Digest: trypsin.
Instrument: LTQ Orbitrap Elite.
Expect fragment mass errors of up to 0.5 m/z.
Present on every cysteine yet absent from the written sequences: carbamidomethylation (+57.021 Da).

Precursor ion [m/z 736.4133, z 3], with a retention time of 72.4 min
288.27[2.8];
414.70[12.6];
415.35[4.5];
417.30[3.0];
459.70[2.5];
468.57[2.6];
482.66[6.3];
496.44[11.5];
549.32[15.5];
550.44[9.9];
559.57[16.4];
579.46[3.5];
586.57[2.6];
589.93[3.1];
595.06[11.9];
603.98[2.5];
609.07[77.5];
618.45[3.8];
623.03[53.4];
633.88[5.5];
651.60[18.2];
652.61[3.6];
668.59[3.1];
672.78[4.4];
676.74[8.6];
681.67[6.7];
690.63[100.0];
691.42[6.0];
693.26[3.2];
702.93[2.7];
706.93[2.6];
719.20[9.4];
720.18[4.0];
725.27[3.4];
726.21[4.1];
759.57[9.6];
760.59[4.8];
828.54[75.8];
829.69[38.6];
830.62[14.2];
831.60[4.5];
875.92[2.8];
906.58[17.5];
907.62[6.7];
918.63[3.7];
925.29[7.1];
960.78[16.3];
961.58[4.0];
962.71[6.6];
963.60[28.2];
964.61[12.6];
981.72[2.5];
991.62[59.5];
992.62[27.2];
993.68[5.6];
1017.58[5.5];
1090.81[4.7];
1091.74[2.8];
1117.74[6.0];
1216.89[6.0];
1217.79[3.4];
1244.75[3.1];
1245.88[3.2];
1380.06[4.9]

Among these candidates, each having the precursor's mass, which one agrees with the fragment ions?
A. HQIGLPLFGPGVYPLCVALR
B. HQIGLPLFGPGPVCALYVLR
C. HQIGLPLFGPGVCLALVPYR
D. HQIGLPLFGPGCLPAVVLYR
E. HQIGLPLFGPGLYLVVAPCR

HQIGLPLFGPGVYPLCVALR (A). b and y ions matched in the spectrum: 25 for A, 17 for B, 18 for C, 15 for D and 13 for E.

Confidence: 99%
Peak annotations:
m/z 288.27: y2
m/z 414.70: y7^2
m/z 496.44: y8^2
m/z 549.32: b5
m/z 559.57: b11^2
m/z 609.07: b12^2
m/z 623.03: y11^2
m/z 651.60: y12^2
m/z 690.63: b13^2
m/z 759.57: b7
m/z 760.59: b7 M+1
m/z 828.54: y7
m/z 829.69: y7 M+1
m/z 906.58: b8
m/z 907.62: b8 M+1
m/z 925.29: b17^2
m/z 960.78: b18^2
m/z 963.60: b9
m/z 964.61: b9 M+1
m/z 991.62: y8
m/z 992.62: y8 M+1
m/z 1090.81: y9
m/z 1091.74: y9 M+1
m/z 1117.74: b11
m/z 1244.75: y11